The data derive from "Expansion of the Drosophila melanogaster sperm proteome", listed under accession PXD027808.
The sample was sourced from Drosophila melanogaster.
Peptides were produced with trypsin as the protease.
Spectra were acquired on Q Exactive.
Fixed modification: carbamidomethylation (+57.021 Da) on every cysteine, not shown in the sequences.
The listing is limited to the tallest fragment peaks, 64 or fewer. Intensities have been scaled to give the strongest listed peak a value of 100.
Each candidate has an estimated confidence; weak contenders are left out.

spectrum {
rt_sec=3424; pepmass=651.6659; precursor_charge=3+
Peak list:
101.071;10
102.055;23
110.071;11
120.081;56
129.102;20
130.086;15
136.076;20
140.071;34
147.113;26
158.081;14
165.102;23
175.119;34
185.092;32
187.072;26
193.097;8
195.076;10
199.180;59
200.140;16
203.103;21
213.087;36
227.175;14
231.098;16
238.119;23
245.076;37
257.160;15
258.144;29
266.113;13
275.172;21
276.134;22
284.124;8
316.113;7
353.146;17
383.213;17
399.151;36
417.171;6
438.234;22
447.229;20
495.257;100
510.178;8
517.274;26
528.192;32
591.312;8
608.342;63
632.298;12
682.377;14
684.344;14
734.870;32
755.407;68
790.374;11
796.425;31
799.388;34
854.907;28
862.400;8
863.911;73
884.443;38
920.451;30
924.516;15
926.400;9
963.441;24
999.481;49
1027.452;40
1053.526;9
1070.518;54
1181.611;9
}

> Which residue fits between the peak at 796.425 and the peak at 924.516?
Peak-to-peak difference 128.091; matches lysine (K), residue mass 128.095.

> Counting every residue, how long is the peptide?
Peptide length = 16 residues.

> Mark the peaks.
y1 175.119
y3 383.213
y5 682.377
y6 796.425
y7 924.516
y9 1181.611
y9++ 591.312
y11++ 684.344
y12++ 734.870
y13++ 799.388
y14++ 863.911
y15++ 920.451
b2 227.175
y14-H2O++ 854.907
a2 199.180
immonium Q 101.071
immonium E 102.055
immonium H 110.071

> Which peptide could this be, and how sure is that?
LLEETGEQEKNWLAHR - 99%
Further peaks fit a co-eluting peptide: ETADEFLGYQK (2+), giving y1 147.113, b2 231.098, y2 275.172, y3 438.234, y4 495.257, y5 608.342, y6 755.407, y8 999.481, y9 1070.518